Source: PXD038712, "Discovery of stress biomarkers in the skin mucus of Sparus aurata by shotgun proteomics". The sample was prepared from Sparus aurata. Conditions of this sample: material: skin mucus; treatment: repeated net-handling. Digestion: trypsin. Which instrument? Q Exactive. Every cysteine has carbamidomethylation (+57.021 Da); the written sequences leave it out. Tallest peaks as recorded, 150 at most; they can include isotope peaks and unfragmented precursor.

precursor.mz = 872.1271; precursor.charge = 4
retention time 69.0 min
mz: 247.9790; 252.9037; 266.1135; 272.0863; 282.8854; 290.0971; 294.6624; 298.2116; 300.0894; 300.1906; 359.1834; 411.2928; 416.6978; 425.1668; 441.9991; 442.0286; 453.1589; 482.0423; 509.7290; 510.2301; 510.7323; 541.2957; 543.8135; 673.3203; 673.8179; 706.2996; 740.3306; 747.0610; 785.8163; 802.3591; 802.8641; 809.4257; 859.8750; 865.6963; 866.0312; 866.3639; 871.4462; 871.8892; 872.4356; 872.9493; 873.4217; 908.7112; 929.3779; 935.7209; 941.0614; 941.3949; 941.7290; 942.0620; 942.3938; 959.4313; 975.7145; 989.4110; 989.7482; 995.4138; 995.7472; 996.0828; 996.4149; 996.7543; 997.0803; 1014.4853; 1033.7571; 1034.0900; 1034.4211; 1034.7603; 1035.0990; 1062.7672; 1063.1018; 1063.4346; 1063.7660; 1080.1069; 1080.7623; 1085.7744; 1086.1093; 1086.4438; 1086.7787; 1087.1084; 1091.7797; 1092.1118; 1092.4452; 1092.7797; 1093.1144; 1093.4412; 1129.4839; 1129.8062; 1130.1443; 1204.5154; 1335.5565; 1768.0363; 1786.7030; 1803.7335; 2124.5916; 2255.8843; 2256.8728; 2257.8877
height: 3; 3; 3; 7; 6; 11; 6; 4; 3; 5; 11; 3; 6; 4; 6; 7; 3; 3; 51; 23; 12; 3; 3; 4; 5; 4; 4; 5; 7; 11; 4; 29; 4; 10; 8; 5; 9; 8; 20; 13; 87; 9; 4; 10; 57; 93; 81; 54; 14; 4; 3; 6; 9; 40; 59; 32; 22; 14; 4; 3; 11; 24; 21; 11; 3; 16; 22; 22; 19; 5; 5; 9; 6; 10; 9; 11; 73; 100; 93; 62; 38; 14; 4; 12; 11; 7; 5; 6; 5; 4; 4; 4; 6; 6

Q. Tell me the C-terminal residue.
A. Arginine (R)

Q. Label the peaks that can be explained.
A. 1092.1118: y27^3+i | 941.3949: y23^3+i | 1092.4452: y27^3+2i | 941.7290: y23^3+2i | 1091.7797: y27^3 | 1092.7797: y27^3+3i | 995.7472: y24^3+i | 941.0614: y23^3 | 942.0620: y23^3+3i | 509.7290: y8^2 | 995.4138: y24^3 | 996.0828: y24^3+2i | 1034.0900: y25^3+i | 510.2301: y8^2+i | 1063.4346: y26^3+2i | 996.4149: y24^3+3i | 1063.1018: y26^3+i | 1034.4211: y25^3+2i | 1063.7660: y26^3+3i | 1062.7672: y26^3 | 510.7323: y8^2+2i | 1033.7571: y25^3 | 802.3591: y13^2 | 290.0971: int. SSD | 359.1834: y5^2 | 1034.7603: y25^3+3i | 865.6963: y21^3 | 908.7112: y22^3 | 866.0312: y21^3+i | 272.0863: int. SSD-18 | 416.6978: y6^2 | 294.6624: y4^2 | 866.3639: y21^3+2i | 300.1906: b3 | 673.8179: y11^2+i | 673.3203: y11^2 | 740.3306: y18^3 | 1129.4839: y28^3 | 802.8641: y13^2+i | 859.8750: y14^2 | 453.1589: int. SSDY

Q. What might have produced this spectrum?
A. {"VLSSDYPECSESQREDEEVLDGEDEEQRR": "secure, 99%"}

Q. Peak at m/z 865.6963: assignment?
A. m/z 865.6963 is labelled y21^3, which refers to the last 21 residues (CSESQREDEEVLDGEDEEQRR), charge 3+.